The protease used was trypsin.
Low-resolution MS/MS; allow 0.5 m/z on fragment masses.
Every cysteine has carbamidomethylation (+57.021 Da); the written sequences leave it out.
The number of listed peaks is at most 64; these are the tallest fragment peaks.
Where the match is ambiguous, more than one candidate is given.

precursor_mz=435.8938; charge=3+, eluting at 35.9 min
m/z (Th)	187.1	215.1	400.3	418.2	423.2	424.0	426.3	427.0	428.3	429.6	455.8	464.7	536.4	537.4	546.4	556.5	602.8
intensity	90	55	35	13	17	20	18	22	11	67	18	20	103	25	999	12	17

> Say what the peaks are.
  187.1 a2
  215.1 b2
  400.3 y7^2+
  546.4 y9^2+

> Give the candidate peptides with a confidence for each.
1) TLYEDKPPNTK (confidence 99%)

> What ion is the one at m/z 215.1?
The ion b2 gives the peak at m/z 215.1; it corresponds to the first 2 residues (TL), charge 1+.

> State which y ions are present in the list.
y7 and y9.